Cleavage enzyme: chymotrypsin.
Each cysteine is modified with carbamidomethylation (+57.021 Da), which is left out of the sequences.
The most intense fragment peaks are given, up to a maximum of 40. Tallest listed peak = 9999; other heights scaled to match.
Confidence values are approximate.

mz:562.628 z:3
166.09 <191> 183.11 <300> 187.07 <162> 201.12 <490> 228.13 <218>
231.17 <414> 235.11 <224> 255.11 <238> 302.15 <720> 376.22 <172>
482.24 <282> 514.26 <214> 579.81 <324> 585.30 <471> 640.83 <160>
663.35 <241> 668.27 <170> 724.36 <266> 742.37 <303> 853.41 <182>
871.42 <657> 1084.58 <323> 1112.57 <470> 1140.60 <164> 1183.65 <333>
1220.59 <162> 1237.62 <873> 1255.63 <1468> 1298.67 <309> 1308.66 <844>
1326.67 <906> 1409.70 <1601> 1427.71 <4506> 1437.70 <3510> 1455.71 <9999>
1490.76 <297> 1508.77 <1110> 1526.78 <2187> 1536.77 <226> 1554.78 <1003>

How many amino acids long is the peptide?
Its length is 14 residues.

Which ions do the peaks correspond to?
231.17 -> y2+ | 742.37 -> b6+ | 871.42 -> b7+ | 1140.60 -> b9+ | 1255.63 -> b10+ | 1326.67 -> b11+ | 1455.71 -> b12+ | 1554.78 -> b13+ | 482.24 -> b4-H2O+ | 724.36 -> b6-H2O+ | 853.41 -> b7-H2O+ | 1237.62 -> b10-H2O+ | 1308.66 -> b11-H2O+ | 1437.70 -> b12-H2O+ | 1536.77 -> b13-H2O+ | 201.12 -> a2+ | 1298.67 -> a11+ | 1427.71 -> a12+ | 1526.78 -> a13+ | 187.07 -> internal-DA | 514.26 -> internal-DRLE

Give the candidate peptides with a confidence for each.
EVDRLEELRDAEVL - 98%